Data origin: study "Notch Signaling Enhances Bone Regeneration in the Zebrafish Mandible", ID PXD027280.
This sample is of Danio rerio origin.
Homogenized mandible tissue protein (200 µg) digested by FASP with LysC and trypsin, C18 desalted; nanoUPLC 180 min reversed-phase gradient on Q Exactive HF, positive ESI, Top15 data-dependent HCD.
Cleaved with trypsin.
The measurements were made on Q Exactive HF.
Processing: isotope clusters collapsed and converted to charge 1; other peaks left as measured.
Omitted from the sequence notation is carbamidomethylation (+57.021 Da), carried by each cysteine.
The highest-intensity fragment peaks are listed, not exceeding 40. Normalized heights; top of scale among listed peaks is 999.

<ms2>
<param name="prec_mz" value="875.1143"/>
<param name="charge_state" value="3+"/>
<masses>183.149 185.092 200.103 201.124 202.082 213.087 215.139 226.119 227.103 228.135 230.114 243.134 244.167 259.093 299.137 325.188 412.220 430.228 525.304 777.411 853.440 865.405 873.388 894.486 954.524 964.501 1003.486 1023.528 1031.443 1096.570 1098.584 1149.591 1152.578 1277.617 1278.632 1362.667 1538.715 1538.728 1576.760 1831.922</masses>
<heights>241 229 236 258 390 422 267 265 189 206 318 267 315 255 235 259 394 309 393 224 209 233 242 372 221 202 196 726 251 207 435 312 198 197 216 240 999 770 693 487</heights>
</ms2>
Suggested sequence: AASSIISLQTLPDSSEEDTATFLVK
Posterior probability: 90%
Molecular formula: C114H187N27O43
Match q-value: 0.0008
Protein's organism: Danio rerio
Order taken from the database: A1-S3, S4-I5, I6-L11, P12-S15, D18-K25
What each peak is: 230.11 -> b3, 299.14 -> b4-H2O, 412.22 -> b5-H2O, 430.23 -> b5, 525.30 -> b6-H2O, 894.49 -> y8, 954.52 -> b10-H2O, 1023.53 -> y9, 1152.58 -> y10, 1538.73 -> y14